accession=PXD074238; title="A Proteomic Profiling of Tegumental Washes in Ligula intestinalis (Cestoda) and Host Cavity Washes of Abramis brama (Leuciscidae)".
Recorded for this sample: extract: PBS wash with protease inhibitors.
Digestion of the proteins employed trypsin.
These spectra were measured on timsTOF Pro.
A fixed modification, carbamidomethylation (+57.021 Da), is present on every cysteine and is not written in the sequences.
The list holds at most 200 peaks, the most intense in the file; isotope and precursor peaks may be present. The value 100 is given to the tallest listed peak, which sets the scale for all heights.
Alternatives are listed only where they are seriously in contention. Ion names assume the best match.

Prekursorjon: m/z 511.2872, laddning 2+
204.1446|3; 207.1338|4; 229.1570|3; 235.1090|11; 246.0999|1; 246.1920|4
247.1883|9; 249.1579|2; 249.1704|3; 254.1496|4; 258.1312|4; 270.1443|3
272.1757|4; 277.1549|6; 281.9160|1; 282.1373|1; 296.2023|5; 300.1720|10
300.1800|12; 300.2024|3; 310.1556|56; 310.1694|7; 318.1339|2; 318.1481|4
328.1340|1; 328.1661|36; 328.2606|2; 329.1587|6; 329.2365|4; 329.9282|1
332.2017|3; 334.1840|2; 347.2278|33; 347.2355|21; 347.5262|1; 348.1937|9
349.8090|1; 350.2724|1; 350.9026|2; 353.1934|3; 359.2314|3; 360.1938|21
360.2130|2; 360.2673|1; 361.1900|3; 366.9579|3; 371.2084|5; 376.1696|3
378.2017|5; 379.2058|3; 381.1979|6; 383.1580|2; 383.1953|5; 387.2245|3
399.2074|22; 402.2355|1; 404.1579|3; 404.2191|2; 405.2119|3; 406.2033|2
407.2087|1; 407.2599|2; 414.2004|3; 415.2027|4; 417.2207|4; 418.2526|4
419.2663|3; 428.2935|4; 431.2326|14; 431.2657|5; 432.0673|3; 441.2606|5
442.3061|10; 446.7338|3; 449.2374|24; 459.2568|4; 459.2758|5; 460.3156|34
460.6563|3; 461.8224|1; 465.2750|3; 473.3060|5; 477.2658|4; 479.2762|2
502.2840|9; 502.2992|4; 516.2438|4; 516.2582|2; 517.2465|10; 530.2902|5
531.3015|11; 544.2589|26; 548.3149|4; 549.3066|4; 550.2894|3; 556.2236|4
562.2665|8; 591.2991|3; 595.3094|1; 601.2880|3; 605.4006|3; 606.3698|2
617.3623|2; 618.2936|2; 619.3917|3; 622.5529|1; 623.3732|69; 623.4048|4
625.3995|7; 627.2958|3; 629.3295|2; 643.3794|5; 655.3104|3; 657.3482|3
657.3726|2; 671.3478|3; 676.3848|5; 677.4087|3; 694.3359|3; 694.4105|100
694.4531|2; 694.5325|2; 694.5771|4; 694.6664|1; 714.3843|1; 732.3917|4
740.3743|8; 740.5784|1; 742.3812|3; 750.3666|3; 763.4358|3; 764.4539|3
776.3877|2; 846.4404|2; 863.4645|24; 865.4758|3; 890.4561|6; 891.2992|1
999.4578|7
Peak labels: 347.2278 is y3, 460.3156 is y4, 623.3732 is y5, 694.4105 is y6, 328.1661 is b2, 399.2074 is b3, 562.2665 is b4, 776.3877 is b6, 229.1570 is y2-NH3, 442.3061 is y4-H2O, 863.4645 is y7-NH3, 310.1556 is b2-H2O, 381.1979 is b3-H2O, 544.2589 is b4-H2O, 657.3482 is b5-H2O, 300.1720 is a2, 371.2084 is a3, 502.2840 is parent-H2O 2+, 235.1090 is internal AY, 249.1579 is internal YL-CO, 277.1549 is internal YL, 348.1937 is internal AYL, 360.1938 is internal YLT-H2O, 378.2017 is internal YLT, 449.2374 is internal AYLT, 379.2058 is internal YLT 13C
Leading candidate: [Formyl]-LWAYLTVK (90%)
Modified residues: formylation on the N-terminus; Error: -4.5 ppm; Share of listed intensity explained: 57%; Bonds covered: 5 of 7; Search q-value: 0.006; Order not fixed by the main ion series: L1-W2, V7-K8